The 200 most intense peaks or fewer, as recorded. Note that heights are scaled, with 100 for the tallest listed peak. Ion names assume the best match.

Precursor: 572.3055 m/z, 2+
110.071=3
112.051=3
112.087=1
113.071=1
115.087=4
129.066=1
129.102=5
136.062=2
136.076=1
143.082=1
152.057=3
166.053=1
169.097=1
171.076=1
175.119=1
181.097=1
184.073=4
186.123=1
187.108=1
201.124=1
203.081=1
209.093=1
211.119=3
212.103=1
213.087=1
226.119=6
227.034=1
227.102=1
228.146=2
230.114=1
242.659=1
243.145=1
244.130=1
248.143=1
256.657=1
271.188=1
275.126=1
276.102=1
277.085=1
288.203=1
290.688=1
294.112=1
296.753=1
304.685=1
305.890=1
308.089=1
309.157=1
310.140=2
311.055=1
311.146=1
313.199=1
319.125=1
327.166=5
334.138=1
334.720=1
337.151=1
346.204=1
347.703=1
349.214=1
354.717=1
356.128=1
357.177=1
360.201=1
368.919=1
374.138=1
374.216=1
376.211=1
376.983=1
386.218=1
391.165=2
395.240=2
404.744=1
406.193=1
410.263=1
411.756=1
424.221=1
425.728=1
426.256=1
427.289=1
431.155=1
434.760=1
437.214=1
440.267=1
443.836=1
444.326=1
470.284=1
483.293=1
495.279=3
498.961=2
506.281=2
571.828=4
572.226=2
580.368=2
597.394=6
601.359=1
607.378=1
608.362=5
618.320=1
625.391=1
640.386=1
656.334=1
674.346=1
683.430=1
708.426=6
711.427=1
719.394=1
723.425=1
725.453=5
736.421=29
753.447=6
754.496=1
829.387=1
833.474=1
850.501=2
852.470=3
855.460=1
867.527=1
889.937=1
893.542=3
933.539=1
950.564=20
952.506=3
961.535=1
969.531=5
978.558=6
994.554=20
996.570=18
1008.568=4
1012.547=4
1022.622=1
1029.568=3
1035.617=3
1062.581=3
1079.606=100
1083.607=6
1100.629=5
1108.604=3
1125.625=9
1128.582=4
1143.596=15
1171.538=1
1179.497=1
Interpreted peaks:
ion	m/z
b6-NH3	736.421
a8	950.564
b8	978.558
b6	753.447
a5	597.394
b5-NH3	608.362
a6	725.453
y3-CH4SO	327.166
y8-CH4SO	1008.568
b2-NH3	211.119
b4-NH3	495.279
y7-CH4SO	852.470
y3	391.165
b7	850.501
b2	228.146
b7-NH3	833.474
b4^2	256.657
imm(R-NH3)	112.087
b8-NH3	961.535
y2-NH3	277.085
y1	166.053
y2-CH4SO	230.114
y3-NH3	374.138
y2-H2O	276.102
b5	625.391
b5-NH3^2	304.685
b5^2	313.199
y2	294.112
b4-NH3^2	248.143
b5-H2O	607.378
Match: ARQRIQPQM[Oxidation], probability 99%
Monoisotopic mass: 1142.5979 Da | Precursor mass error: -1.2 ppm | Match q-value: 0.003 | Protein: Ketosamine-3-kinase (FN3KRP, Q9HA64) | Residues: 169-177 | Observed mass: 1142.596 Da | Order not fixed by the main ion series: A1-R2, Q3-R4

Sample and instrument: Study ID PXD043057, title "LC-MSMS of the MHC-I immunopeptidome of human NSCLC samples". The sample was obtained from Homo sapiens. The sample: material: lung tumor tissue; clinical group: non-small cell lung carcinoma; extract: MHC class I immunoprecipitation (W6/32), eluted peptides. No enzymatic digestion preceded the measurement of these peptides. The instrument in this experiment was orbitrap.